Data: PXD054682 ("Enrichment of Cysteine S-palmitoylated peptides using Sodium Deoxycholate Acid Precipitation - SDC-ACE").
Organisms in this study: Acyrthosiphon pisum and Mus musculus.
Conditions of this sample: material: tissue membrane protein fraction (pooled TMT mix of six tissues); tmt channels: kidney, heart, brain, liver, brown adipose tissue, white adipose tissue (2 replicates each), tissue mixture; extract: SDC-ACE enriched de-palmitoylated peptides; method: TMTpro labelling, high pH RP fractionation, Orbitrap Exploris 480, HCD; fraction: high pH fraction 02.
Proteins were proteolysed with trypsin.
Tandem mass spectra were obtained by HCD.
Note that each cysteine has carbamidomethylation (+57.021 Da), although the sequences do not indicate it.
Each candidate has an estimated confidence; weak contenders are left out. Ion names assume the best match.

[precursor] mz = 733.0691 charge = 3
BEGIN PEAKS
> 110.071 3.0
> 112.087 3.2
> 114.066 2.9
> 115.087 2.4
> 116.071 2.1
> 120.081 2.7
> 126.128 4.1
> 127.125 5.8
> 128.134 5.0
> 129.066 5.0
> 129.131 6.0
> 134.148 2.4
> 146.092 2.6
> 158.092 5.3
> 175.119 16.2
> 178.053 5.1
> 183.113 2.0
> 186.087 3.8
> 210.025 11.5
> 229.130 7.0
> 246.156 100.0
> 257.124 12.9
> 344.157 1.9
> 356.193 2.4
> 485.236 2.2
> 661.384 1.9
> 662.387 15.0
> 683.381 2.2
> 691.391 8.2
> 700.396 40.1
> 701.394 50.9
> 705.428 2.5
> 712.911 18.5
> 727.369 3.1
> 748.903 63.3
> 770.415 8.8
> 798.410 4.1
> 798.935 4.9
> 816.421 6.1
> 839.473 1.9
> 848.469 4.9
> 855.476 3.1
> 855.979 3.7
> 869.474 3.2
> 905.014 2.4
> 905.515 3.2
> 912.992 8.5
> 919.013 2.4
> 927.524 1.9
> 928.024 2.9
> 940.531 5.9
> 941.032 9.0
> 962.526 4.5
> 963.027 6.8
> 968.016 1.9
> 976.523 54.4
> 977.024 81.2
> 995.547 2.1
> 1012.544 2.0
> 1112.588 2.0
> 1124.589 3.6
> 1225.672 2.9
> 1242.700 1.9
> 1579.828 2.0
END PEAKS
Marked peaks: 175.119 -> y1; 246.156 -> y2; 701.394 -> y7; 816.421 -> y8; 129.066 -> b2; 257.124 -> b3; 356.193 -> b4; 485.236 -> b5; 839.473 -> b8; 1112.588 -> b10; 1225.672 -> b11; 691.391 -> b12++; 748.903 -> b13++; 869.474 -> b16++; 919.013 -> b17++; 976.523 -> b18++; 158.092 -> y1-NH3; 344.157 -> y3-NH3; 798.410 -> y8-H2O; 798.935 -> y14-NH3++; 848.469 -> y15-NH3++; 912.992 -> y16-NH3++; 962.526 -> y17-NH3++; 968.016 -> b18-NH3++; 229.130 -> a3; 186.087 -> internal-GQ; 112.087 -> R-NH3 immonium; 963.027 -> y17-NH3++ M+1; 977.024 -> b18++ M+1
Proposed sequence: AGQVEVVRCLLRN[Deamidated]GALVDAR
Posterior probability: 0.99
PTMs: deamidation on N13 | Explained intensity: 71% | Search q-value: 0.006 | Taxon: Mus musculus | Precursor neutral mass: 2196.185 Da | Stretches of unproven order: A1-G2, V6-R8, C9-L10, G14-L16